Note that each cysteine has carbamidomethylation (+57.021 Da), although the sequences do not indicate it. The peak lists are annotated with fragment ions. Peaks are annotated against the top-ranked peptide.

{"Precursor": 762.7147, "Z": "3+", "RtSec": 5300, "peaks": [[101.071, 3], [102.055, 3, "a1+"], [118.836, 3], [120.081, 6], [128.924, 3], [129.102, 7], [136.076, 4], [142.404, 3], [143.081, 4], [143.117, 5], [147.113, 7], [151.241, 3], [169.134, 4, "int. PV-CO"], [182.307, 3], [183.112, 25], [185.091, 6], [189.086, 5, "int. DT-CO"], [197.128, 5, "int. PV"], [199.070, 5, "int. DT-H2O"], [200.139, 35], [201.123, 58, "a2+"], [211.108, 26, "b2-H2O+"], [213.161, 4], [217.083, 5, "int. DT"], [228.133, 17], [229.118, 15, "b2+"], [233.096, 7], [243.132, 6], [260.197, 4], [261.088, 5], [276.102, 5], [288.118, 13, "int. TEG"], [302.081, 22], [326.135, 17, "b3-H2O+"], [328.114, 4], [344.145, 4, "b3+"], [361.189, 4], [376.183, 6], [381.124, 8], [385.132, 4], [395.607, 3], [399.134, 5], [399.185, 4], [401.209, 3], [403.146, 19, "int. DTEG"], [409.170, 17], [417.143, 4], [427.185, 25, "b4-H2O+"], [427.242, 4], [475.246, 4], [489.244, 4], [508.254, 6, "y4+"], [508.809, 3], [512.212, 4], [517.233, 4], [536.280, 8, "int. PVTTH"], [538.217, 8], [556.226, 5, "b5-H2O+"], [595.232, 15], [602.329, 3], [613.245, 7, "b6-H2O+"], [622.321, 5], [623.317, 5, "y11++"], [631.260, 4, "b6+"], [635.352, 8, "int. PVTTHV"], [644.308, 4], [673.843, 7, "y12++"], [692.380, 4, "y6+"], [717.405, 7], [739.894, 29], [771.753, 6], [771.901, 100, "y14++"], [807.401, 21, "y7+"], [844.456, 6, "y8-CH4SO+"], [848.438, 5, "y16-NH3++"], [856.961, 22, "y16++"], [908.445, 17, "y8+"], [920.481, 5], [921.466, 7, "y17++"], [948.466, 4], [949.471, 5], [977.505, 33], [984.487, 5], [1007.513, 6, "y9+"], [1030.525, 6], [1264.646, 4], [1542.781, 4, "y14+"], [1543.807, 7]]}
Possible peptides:
* EVDTEGIPVTTHVTDAISVM[+15.9949]R [99%]
Precursor mass error: +0.6 ppm
Bonds covered: 13 of 20
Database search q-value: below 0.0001
Protein match: Aspartyl/glutamyl-tRNA(Asn/Gln) amidotransferase subunit C (gatC, A0A3S6QMF6)
Species: Liquorilactobacillus hordei
Neutral mass: 2285.122 Da
Stretches of unproven order: E1-V2, P8-V9, T11-H12, A16-I17, S18-R21
Probable co-eluting peptide: EMSSLGLNAFVNDK [z=2] - y1+ 147.11, b2+ 261.09, y3+ 376.18, y5+ 622.32, y8+ 920.48, y9+ 977.51, y12+ 1264.65

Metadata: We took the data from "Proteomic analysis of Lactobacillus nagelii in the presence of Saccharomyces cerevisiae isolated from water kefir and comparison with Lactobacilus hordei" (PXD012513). The digesting enzyme was trypsin. Mass spectrometer: Q Exactive HF. Fragmentation method: HCD.